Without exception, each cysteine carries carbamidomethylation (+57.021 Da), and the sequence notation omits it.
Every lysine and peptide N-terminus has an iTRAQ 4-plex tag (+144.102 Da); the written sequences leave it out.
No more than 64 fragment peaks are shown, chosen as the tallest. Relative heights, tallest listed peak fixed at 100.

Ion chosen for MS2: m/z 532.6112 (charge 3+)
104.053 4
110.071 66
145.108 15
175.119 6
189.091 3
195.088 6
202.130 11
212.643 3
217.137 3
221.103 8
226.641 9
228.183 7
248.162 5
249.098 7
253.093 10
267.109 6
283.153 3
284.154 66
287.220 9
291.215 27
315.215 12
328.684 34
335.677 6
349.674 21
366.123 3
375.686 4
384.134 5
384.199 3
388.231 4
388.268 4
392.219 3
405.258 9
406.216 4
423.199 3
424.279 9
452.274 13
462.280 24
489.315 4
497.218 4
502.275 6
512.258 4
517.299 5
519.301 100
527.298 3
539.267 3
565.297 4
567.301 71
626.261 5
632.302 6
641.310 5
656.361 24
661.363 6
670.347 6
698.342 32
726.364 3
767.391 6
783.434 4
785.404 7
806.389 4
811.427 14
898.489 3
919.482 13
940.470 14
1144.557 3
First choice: GIHDMLEHGGNK
Assignment confidence: very strong, 99%
Mods: only the fixed ones
Calculated mass: 1594.8129 Da
Precursor error: -0.7 ppm
Matched intensity: 86%
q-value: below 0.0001
From protein: Parkin coregulated gene protein homolog (Pacrg, Q9DAK2)
Protein positions: 114-125
Organism: Mus musculus
Neutral mass: 1594.812 Da
Stretches of unproven order: none
Fragment matches:
m/z 519.301: y4
m/z 567.301: b4
m/z 110.071: imm. H
m/z 284.154: b4^2
m/z 328.684: y5^2
m/z 698.342: b5
m/z 291.215: y1
m/z 462.280: y3
m/z 656.361: y5
m/z 349.674: b5^2
m/z 145.108: tag ion
m/z 811.427: b6
m/z 940.470: b7
m/z 452.274: b3
m/z 315.215: b2
m/z 202.130: b1
m/z 253.093: int(HD)
m/z 424.279: a3
m/z 226.641: b3^2
m/z 405.258: y2
m/z 287.220: a2
m/z 785.404: y6
m/z 249.098: int(EH-18)
m/z 632.302: y10-18^2
m/z 267.109: int(EH)
m/z 195.088: int(HG)
m/z 502.275: y4-17
m/z 670.347: a5
m/z 767.391: y6-18
m/z 641.310: y10^2
m/z 384.134: int(HDM)
m/z 388.231: y2-17
m/z 783.434: a6
m/z 497.218: int(IHDM)
m/z 104.053: imm. M
m/z 406.216: b6^2
m/z 539.267: b8^2
m/z 384.199: y6-18^2
m/z 898.489: y7
m/z 1144.557: y9

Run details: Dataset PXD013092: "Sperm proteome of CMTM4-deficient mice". The sample under study is from Mus musculus. Recorded for this sample: material: sperm; itraq mix: Cmtm4 knockout and wild type. The peptides result from digestion with trypsin. Instrument of acquisition: Q Exactive.